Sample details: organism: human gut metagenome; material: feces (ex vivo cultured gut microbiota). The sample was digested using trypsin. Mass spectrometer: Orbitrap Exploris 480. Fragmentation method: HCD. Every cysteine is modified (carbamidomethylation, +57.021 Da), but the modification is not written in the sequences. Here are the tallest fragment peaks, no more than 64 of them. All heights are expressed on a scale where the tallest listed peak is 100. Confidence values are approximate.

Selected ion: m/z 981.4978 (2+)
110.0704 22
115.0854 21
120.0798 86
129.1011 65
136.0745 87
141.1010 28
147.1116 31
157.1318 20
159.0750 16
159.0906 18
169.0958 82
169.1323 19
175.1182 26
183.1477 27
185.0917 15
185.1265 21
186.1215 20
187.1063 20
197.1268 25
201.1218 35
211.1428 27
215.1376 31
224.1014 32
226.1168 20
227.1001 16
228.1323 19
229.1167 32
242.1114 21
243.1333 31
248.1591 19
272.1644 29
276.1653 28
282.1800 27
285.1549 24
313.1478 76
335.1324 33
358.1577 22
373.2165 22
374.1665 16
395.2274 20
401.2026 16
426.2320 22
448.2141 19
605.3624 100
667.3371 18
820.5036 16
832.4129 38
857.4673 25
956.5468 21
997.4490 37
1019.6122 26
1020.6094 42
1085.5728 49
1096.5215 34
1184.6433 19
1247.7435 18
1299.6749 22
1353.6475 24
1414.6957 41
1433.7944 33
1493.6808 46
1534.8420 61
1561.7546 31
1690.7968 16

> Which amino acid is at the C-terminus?
It is arginine (R).

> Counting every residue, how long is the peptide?
Its length is 17 residues.

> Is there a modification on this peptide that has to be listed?
No reportable modification.

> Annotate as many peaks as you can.
175.1182 = y1 +R | 373.2165 = y3 +TP | 857.4673 = y7 | 956.5468 = y8 +V | 1085.5728 = y9 +E | 1184.6433 = y10 +V | 1299.6749 = y11 +D | 1414.6957 = y12 +D | 1561.7546 = y13 +F | 159.0750 = b2 +SA | 401.2026 = b4 +IE | 1690.7968 = b15 | 358.1577 = EVE internal | 120.0798 = imm(F)

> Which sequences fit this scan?
SAIEFDDVEVEEILTPR
Confidence in the match: 90%
Runners-up: nothing close

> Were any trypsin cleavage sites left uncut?
Missed cleavages: none.

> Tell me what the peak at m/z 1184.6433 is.
The m/z 1184.6433 peak is y10, meaning the last 10 residues (VEVEEILTPR), charge 1+.

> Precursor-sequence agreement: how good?
Calculation gives m/z 981.4888, hence an error of +9.2 ppm.